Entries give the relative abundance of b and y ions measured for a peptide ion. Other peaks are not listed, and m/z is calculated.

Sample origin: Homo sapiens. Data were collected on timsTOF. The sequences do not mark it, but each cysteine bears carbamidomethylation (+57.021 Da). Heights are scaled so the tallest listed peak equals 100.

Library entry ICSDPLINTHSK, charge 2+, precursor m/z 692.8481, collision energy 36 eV
<pre>
472.251,26 [y(4)]
586.294,49 [y(5)]
686.318,85 [b(6)]
909.515,100 [y(8)]
1111.574,72 [y(10)]
1151.551,11 [b(10)]
</pre>

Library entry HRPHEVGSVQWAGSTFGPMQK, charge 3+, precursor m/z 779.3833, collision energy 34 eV
<pre>
450.725,89 [b(8) 2+]
500.260,65 [b(9) 2+]
560.286,65 [y(5)]
564.289,49 [b(10) 2+]
605.290,53 [y(11) 2+]
657.322,90 [b(5)]
657.329,94 [b(11) 2+]
692.847,100 [b(12) 2+]
721.358,61 [b(13) 2+]
756.390,39 [b(6)]
808.402,50 [y(7)]
813.411,21 [b(7)]
815.398,59 [b(15) 2+]
895.434,44 [y(8)]
900.443,14 [b(8)]
952.456,81 [y(9)]
965.969,42 [b(18) 2+]
999.512,33 [b(9)]
1021.991,61 [y(19) 2+]
1023.493,44 [y(10)]
</pre>

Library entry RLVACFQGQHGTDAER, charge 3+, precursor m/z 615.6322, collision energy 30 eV
<pre>
393.180,63 [y(7) 2+]
440.298,4 [b(4)]
591.273,25 [y(5)]
599.301,100 [b(10) 2+]
600.329,16 [b(5)]
627.812,38 [b(11) 2+]
648.295,38 [y(6)]
735.849,36 [b(13) 2+]
747.397,35 [b(6)]
785.354,27 [y(7)]
844.894,59 [y(15) 2+]
932.477,15 [b(8)]
970.434,12 [y(9)]
1060.536,20 [b(9)]
</pre>